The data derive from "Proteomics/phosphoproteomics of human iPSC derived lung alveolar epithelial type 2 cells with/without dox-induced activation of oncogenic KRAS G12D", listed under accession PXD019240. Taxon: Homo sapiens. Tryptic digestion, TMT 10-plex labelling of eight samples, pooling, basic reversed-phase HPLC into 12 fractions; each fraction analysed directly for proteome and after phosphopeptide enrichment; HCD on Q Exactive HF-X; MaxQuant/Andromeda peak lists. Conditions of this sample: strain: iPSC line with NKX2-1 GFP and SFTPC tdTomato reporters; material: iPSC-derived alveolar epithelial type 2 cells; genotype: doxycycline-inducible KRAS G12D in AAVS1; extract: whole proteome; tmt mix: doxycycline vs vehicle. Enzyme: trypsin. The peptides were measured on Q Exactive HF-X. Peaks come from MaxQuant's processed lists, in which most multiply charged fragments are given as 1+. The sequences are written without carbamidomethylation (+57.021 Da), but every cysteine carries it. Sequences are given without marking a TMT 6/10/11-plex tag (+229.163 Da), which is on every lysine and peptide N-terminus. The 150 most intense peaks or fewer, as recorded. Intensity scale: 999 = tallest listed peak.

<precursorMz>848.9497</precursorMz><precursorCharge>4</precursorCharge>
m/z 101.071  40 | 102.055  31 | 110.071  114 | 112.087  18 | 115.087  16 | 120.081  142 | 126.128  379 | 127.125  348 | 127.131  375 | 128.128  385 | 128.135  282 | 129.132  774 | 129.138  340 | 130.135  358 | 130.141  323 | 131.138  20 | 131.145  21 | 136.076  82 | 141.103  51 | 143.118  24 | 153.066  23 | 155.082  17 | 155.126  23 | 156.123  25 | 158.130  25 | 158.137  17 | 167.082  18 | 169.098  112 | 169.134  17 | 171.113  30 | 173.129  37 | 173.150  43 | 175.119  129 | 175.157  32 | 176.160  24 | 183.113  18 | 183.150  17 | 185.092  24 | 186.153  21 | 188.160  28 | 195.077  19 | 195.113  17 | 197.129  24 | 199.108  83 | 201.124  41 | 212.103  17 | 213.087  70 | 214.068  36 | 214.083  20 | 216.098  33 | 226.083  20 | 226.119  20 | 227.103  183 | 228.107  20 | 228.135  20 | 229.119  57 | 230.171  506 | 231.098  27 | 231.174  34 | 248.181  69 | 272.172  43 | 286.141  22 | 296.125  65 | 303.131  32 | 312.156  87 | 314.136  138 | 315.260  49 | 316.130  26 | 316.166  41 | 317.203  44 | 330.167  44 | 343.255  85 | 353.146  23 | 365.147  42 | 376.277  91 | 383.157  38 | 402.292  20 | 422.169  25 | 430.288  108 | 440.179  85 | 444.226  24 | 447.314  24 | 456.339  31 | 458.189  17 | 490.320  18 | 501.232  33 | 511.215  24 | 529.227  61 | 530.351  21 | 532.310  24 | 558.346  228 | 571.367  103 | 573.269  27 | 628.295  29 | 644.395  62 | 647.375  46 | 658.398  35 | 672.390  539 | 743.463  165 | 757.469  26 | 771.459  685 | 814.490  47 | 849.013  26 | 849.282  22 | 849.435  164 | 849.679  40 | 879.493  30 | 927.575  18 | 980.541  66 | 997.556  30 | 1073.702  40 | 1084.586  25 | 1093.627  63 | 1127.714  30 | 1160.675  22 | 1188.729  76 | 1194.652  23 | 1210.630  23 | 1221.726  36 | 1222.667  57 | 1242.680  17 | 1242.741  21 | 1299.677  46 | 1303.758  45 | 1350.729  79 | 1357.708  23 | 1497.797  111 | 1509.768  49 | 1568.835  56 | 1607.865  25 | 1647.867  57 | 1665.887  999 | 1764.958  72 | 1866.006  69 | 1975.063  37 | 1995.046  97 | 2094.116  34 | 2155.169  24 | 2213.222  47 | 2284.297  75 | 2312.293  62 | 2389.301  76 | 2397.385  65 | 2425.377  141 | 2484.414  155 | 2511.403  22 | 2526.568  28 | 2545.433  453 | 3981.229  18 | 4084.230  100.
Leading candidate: SIQNVPESSGAVETVPAFQEITSMKER
Probability: 99%
Modified residues: only the fixed ones
Chemical formula: C141[13C]8H244N36[15N]2O49S
Theoretical neutral mass: 3391.7699 Da
Precursor mass error: -0.1 ppm
Matched intensity: 73%
Bonds covered: 20 of 26
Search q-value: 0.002
Source protein: Nesprin-2 (SYNE2, Q8WXH0)
Order not fixed by the main ion series: P6-E7, S9-A11, S23-E26
Ions assigned:
175.12 → y1+
879.49 → y5+
980.54 → y6+
1093.63 → y7+
1222.67 → y8+
1350.73 → y9+
1497.80 → y10+
1568.84 → y11+
1665.89 → y12+
1764.96 → y13+
1866.01 → y14+
1995.05 → y15+
2094.12 → y16+
317.20 → b1+
430.29 → b2+
558.35 → b3+
672.39 → b4+
771.46 → b5+
997.56 → b7+
1084.59 → b8+
1299.68 → b11+
644.40 → y3-NH3+
1647.87 → y12-H2O+
1210.63 → b10-H2O+
1509.77 → b13-H2O+
402.29 → a2+
530.35 → a3+
743.46 → a5+
141.10 → internal PA-CO
143.12 → internal AV-CO
169.10 → internal PA
169.13 → internal VP-CO
171.11 → internal AV
173.13 → internal TV-CO
183.11 → internal TV-H2O
197.13 → internal VP
199.11 → internal PE-CO
201.12 → internal TV
213.09 → internal ET-H2O
216.10 → internal SGA
227.10 → internal PE
228.14 → internal GAV
229.12 → internal VE
231.10 → internal ET
296.13 → internal PES-H2O
303.13 → internal SSGA
312.16 → internal VET-H2O
314.14 → internal PES
316.17 → internal PAF
330.17 → internal VET
444.23 → internal PAFQ
458.19 → internal PESSG
529.23 → internal PESSGA
573.27 → internal PAFQE
101.07 → imm(Q)
102.06 → imm(E)
112.09 → imm(R-NH3)
120.08 → imm(F)
230.17 → whole tag
126.13 → tag reporter
127.13 → tag reporter
127.13 → tag reporter
128.13 → tag reporter
128.14 → tag reporter
129.13 → tag reporter
129.14 → tag reporter
130.14 → tag reporter
130.14 → tag reporter
131.14 → tag reporter
131.15 → tag reporter
228.11 → internal PE 13C
231.17 → whole tag 13C